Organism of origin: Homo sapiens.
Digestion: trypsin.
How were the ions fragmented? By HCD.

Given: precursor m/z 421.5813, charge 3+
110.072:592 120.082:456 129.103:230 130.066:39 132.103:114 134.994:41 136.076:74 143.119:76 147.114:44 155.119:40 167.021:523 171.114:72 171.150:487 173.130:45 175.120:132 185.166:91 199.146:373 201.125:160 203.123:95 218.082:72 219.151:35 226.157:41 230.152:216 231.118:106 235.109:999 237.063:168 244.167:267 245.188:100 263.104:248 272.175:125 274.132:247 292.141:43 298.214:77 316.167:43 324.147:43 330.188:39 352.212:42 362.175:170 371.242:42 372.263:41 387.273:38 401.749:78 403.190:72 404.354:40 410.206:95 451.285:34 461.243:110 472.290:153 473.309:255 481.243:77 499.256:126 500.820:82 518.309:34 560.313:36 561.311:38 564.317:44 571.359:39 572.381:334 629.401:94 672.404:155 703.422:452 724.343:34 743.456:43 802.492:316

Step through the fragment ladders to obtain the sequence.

At charge 3+, a precursor m/z of 421.5813 gives a neutral mass of 1261.722 Da.

y series | from C-terminus | start H2O + H+ (19.018):
y1 147.114: +128.096 = K
y2 244.167: +97.053 = P
y3 372.263: +128.096 = K
y4 473.309: +101.046 = T
y5 572.381: +99.072 = V
y6 703.422: +131.041 = M
y7 802.492: +99.070 = V
Subtract the last y ion from the whole peptide (MH+): 460.24 = an unread stretch

b series, read from the N-terminus, beginning at a proton (1.007):
b2 263.104: +262.097 = a gap, perhaps D + F, or M + M
b3 362.175: +99.071 = V
b4 461.243: +99.068 = V
b5 560.313: +99.070 = V

These singly charged ions give only part of the sequence: <262.097>VVVMVTKPK.

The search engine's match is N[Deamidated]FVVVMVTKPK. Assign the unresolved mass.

N[Deamidated]F weighs 262.095, for the gap of 262.097.
Total: 1261.710 Da calculated, 1261.722 Da from the precursor.

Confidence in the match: very strong
Fragment annotation: 147.114 (y1), 244.167 (y2), 372.263 (y3), 473.309 (y4), 572.381 (y5), 703.422 (y6), 352.212 (y6^2), 802.492 (y7), 401.749 (y7^2), 451.285 (y8^2), 500.820 (y9^2), 263.104 (b2), 362.175 (b3), 461.243 (b4), 560.313 (b5), 129.103 (y1-18), 226.157 (y2-18), 235.109 (a2), 171.150 (internal VV-28), 173.130 (internal VT-28), 199.146 (internal VV), 201.125 (internal VT), 203.123 (internal VM-28), 230.152 (internal TK), 231.118 (internal VM), 298.214 (internal VVV), 330.188 (internal VVM), 120.082 (Imm-F)